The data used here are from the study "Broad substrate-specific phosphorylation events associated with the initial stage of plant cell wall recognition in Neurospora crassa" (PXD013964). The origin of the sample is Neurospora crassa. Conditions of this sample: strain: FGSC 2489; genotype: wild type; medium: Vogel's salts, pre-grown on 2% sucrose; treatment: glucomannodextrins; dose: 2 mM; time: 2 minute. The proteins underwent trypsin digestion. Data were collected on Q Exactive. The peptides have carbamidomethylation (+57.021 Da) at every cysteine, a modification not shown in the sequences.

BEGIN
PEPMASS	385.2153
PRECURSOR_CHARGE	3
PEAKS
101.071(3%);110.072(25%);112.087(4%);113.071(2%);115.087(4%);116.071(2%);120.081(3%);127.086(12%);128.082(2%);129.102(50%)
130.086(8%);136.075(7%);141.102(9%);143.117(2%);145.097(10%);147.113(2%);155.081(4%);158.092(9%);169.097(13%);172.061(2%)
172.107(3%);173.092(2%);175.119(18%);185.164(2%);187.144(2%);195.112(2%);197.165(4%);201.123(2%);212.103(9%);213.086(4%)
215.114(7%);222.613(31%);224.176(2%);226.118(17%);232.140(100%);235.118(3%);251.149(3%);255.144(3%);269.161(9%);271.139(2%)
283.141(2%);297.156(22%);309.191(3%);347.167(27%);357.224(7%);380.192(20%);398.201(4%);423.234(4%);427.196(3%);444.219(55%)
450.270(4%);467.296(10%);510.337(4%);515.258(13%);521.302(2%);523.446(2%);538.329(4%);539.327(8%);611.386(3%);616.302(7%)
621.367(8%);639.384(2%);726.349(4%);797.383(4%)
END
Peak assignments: [(175.119, "y1 +R"), (232.140, "y2 +G"), (347.167, "y3 +D"), (444.219, "y4 +P"), (222.613, "y4²⁺"), (515.258, "y5 +A"), (616.302, "y6 +T"), (467.296, "b5"), (538.329, "b6 +A"), (639.384, "b7 +T"), (158.092, "y1-NH3"), (215.114, "y2-NH3"), (427.196, "y4-NH3"), (726.349, "y8-H2O"), (797.383, "y9-H2O"), (224.176, "b2-H2O"), (450.270, "b5-NH3"), (521.302, "b6-NH3"), (621.367, "b7-H2O"), (510.337, "a6"), (611.386, "a7"), (141.102, "int(PA-CO)"), (145.097, "int(AT-CO)"), (155.081, "int(AT-H2O)"), (169.097, "int(PA)"), (173.092, "int(AT)"), (213.086, "int(PD)"), (226.118, "int(PAG)"), (297.156, "int(PAGA)"), (398.201, "int(PAGAT)"), (112.087, "R-NH3 immonium")]
Assignment: KLPAGATAPDGR, very strong, 99%
PTMs: none
Molecular formula: C49H84N16O16
Monoisotopic mass: 1152.6251 Da
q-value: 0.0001
Source protein: asparagine--tRNA ligase (NCU06457, Q7RYW2)
Protein positions: 213-224
Species: Neurospora crassa